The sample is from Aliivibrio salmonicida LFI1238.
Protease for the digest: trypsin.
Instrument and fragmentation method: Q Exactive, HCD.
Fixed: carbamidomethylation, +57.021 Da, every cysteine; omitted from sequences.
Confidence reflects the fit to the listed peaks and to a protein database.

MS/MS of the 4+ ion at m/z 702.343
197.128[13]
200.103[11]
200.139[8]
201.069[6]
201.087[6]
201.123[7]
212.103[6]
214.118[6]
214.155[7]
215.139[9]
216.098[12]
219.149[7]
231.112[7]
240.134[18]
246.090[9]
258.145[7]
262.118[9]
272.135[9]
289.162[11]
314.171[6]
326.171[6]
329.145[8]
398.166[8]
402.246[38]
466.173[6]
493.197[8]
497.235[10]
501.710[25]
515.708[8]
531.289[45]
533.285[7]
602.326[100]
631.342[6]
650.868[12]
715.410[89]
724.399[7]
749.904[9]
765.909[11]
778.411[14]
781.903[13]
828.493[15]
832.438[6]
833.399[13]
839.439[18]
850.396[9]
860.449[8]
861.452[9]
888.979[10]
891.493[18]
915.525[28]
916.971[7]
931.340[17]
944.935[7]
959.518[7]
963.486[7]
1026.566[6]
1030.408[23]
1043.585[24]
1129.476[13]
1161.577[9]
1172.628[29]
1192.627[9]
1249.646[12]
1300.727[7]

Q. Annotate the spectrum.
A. y2 +NR = 289.162 | y3 +I = 402.246 | y4 +E = 531.289 | y5 +A = 602.326 | y6 +L = 715.410 | y7 +I = 828.493 | y8 +S = 915.525 | y9 +Q = 1043.585 | y10 +E = 1172.628 | y11 +K = 1300.727 | y11^2 = 650.868 | y13^2 +TE = 765.909 | y14^2 +F = 839.439 | y15^2 +V = 888.979 | b2 +MN = 246.090 | b8 = 931.340 | b8^2 = 466.173 | b9 +V = 1030.408 | b9^2 = 515.708 | b10 +V = 1129.476 | y2-NH3 = 272.135 | y9-NH3 = 1026.566 | AE internal = 201.087 | SI internal = 201.123 | SQ internal = 216.098 | EK-H2O internal = 240.134 | EK internal = 258.145 | LAE internal = 314.171

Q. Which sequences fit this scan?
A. MNEM[Oxidation]HSQGVVFTEKEQSILAEINR
Estimated confidence: 90%
Alternatives: M[Oxidation]NEMHSQGVVFTEKEQSILAEINR (prob. 10%)

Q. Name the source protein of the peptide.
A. Methyl-accepting chemotaxis protein (VSAL_I1636, B6EMD7), residues 103 to 126.

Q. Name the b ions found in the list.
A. b2, b8, b9 and b10.

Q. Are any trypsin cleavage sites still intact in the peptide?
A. 1 left uncut: after K14.

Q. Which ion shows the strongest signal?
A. The peak at m/z 602.326 is the ion y5, which here means the last 5 residues (AEINR), charge 1+.